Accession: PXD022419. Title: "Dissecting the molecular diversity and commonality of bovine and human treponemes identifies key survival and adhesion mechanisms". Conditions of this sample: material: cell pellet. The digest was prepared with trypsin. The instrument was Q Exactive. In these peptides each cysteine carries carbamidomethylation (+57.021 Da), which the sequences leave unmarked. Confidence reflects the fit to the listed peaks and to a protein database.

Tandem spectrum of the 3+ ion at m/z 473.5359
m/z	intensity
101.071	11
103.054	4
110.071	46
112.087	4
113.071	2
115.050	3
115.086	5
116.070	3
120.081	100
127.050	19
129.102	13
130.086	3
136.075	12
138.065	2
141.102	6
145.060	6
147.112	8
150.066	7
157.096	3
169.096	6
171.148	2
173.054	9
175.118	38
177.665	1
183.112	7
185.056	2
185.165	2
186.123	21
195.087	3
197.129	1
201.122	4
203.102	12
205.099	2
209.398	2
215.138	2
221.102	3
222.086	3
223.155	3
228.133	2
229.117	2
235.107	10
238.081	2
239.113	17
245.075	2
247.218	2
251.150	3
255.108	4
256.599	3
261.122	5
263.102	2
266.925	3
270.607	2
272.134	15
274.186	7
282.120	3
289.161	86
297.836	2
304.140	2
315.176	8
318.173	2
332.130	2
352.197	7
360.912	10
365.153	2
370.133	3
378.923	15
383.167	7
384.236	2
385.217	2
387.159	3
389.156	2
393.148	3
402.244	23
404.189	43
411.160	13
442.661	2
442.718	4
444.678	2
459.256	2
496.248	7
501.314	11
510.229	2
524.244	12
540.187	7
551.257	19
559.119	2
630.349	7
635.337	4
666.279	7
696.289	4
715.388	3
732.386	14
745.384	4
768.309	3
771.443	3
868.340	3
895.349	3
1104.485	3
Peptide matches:
  GDTHLGGDDFDNR, probability 0.99
Calculated monoisotopic mass: 1417.5858 Da | Error: +0.0 ppm | Bond coverage: 8 of 12 | Cleavage: one end was not made by the enzyme | Stretches of unproven order: G1-D2, T3-H4, G6-D8
Identified fragments: {"110.071": "imm(H)", "112.087": "imm(R-NH3)", "115.050": "GG internal", "120.081": "imm(F)", "145.060": "a2", "173.054": "b2", "175.118": "y1", "221.102": "TH-H2O internal", "223.155": "HL-CO internal", "228.133": "LGG internal", "235.107": "DF-CO internal", "239.113": "TH internal", "251.150": "HL internal", "263.102": "DF internal", "272.134": "y2-NH3", "289.161": "y2", "352.197": "THL internal", "383.167": "a4", "387.159": "y3-NH3", "393.148": "b4-H2O", "404.189": "y3", "411.160": "b4", "496.248": "a5", "524.244": "b5", "551.257": "y4", "666.279": "y5", "868.340": "b9", "895.349": "y8"}